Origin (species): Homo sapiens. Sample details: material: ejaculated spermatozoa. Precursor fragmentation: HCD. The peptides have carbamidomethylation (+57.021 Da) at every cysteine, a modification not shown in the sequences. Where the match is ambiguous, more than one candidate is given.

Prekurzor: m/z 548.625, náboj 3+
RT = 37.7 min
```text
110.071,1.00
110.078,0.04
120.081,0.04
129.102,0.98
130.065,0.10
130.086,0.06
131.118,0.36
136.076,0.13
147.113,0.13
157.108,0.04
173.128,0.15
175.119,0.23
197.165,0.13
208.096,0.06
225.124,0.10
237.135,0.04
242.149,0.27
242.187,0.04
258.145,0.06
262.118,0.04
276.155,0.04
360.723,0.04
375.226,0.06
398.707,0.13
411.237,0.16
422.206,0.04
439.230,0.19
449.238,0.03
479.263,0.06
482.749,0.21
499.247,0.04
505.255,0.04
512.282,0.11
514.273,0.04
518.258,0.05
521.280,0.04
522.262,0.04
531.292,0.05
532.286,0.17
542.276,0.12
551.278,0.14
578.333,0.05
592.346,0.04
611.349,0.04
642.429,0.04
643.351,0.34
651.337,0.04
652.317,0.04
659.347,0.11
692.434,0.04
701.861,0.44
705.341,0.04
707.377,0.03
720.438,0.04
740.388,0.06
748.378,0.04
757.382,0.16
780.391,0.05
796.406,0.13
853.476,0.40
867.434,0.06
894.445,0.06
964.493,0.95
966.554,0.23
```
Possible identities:
  LQTSLHPAHQDRLQ: almost certain, 99%
PTMs: none; Chemical formula: C70H114N24O22; Monoisotopic mass: 1642.8540 Da; Intensity explained: 45%; Backbone bonds with an ion: 8 of 13; From protein: Semenogelin-2 (SEMG2, Q02383); Protein positions: 234-247; Organism: Homo sapiens
Peak identities: imm(H) at 110.071 | y8 at 964.493 | y12(2+) at 701.861 | b2 at 242.149 | y8(2+) at 482.749 | internal-TSLH at 439.230 | y13-NH3(2+) at 757.382 | y9(2+) at 551.278 | y6(2+) at 398.707 | y6 at 796.406 | y9-H2O(2+) at 542.276 | y5 at 659.347 | b2-NH3 at 225.124 | b13-H2O(2+) at 740.388 | y7 at 867.434 | y4 at 531.292 | y11(2+) at 651.337 | internal-PAHQDR at 705.341